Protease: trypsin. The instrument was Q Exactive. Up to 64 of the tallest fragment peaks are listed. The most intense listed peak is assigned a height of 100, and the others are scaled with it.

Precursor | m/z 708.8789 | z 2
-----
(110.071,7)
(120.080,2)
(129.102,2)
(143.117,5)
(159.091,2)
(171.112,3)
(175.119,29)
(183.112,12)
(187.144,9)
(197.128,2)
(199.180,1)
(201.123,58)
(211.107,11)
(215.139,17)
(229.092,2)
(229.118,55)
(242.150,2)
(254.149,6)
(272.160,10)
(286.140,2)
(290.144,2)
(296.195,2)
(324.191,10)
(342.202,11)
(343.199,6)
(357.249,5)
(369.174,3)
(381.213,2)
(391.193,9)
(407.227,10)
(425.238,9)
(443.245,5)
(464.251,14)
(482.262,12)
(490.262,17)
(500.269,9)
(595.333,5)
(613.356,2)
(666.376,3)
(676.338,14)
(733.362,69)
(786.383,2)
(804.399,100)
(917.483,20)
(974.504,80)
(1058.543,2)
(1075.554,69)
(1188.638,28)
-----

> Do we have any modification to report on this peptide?
None to report.

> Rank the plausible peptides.
EVLTGIAGWVTDR [very high]

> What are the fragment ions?
int(GI-28) 143.117, imm. W 159.091, int(GI) 171.112, y1 175.119, int(LT-28) 187.144, int(LT-18) 197.128, a2 201.123, b2-18 211.107, int(LT) 215.139, b2 229.118, int(GIA) 242.150, int(LTG-18) 254.149, int(LTG) 272.160, y2 290.144, b3-18 324.191, b3 342.202, int(TGIA) 343.199, y3 391.193, b4-18 425.238, b4 443.245, b5-18 482.262, y4 490.262, b5 500.269, b6 613.356, b7-18 666.376, y5 676.338, y6 733.362, y7-18 786.383, y7 804.399, y8 917.483, y9 974.504, y10 1075.554, y11 1188.638

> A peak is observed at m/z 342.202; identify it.
The peak at m/z 342.202 belongs to b3, i.e. the first 3 residues (EVL), charge 1+.